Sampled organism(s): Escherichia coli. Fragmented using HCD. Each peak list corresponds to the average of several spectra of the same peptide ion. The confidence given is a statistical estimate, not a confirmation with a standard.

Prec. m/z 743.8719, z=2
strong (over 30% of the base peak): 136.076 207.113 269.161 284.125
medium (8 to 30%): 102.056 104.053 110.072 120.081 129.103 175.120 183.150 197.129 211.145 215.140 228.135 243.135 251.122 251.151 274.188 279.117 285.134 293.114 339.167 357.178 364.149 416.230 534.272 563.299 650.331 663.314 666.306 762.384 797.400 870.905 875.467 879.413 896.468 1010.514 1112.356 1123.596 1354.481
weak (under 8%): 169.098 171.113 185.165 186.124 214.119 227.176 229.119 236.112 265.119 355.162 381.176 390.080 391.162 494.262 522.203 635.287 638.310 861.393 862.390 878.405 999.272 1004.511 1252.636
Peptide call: AYELNVFSFFHL (very high)
Chemical formula: C74H99N15O18; Bond coverage: 9 of 11; Protein match: 7alpha-hydroxysteroid dehydrogenase (hdhA, P0AET8); Residues: 114-125; Order not fixed by the main ion series: A1-Y2, H11-L12
Marked peaks: 207.113 a2, 136.076 imm(Y), 269.161 y2, 797.400 y6, 364.149 b3, 110.072 imm(H), 120.081 imm(F), 416.230 y3, 650.331 y5, 1010.514 y8, 215.140 internal-EL-28, 285.134 internal-FH, 339.167 internal-ELN-18, 293.114 internal-YE, 1123.596 y9, 228.135 internal-LN, 251.151 y2-18, 102.056 imm(E), 243.135 internal-EL, 357.178 internal-ELN, 896.468 y7, 563.299 y4, 214.119 internal-NV, 186.124 internal-NV-28, 1252.636 y10, 265.119 internal-YE-28